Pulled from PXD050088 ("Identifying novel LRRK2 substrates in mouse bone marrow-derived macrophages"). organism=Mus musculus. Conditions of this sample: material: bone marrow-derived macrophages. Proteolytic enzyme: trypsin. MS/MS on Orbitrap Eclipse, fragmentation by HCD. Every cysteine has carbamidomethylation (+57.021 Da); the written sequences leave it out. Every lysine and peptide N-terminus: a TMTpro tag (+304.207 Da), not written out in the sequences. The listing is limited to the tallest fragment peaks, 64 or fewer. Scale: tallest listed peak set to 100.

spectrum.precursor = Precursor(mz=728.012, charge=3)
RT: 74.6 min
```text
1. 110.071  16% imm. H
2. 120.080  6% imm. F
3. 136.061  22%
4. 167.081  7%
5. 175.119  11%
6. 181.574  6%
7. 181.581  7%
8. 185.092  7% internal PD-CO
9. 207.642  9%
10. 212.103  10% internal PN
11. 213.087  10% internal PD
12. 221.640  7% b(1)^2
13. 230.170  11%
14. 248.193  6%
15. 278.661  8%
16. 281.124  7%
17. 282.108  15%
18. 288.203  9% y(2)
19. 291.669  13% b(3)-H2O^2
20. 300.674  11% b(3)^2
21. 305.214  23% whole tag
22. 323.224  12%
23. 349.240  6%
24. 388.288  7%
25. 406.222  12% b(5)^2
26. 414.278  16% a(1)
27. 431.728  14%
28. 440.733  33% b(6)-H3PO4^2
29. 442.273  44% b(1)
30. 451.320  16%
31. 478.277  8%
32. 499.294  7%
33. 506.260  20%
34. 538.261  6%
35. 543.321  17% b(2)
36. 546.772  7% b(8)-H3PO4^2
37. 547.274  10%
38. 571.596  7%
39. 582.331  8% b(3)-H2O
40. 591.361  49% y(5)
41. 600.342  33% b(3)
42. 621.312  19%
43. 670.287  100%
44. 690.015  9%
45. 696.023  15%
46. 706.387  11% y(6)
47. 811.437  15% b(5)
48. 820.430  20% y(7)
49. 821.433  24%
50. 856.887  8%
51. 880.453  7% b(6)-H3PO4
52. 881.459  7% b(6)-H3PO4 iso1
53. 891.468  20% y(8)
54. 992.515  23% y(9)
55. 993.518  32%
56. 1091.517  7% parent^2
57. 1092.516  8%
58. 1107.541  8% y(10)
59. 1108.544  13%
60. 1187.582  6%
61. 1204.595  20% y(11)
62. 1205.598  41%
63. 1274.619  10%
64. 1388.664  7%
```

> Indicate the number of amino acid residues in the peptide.
17 residues.

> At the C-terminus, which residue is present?
Residue: leucine or isoleucine (L/I).

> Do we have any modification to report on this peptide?
Yes, it has phosphorylation on S6.

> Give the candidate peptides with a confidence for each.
{"HTGPNS(ph)PDTANDGFVRL": 0.99}

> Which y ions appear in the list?
y2, y5, y6, y7, y8, y9, y10 and y11.